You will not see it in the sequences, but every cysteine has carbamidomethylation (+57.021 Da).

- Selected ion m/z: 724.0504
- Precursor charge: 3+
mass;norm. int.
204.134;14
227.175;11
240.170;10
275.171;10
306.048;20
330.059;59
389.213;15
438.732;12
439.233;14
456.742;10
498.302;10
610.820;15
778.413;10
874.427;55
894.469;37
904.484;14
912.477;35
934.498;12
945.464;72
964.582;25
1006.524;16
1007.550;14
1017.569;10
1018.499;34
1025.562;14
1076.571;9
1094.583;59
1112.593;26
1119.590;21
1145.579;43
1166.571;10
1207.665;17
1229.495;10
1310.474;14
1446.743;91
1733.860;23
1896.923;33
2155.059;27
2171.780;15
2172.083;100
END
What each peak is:
1446.743  y14
945.464  y9
1094.583  b10-H2O
874.427  y8
1145.579  y11
894.469  b8-H2O
912.477  b8
1112.593  b10
1207.665  b11-H2O
389.213  y4
1025.562  b9
204.134  y2
1007.550  b9-H2O
498.302  b4
456.742  b8++
275.171  y3
Match: LREVPESTISLADQELNAGK
Certainty: secure, 99%
Chemical formula: C92H156N26O34
Precursor error: +0.8 ppm
Explained intensity: 50%
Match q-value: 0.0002
Precursor neutral mass: 2169.129 Da

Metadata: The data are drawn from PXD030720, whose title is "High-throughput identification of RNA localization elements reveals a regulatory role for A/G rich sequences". Sample organism: Mus musculus. Proteolytic enzyme: trypsin. Acquisition instrument: Q Exactive HF. Note that fragments of known charge are reported as if singly charged.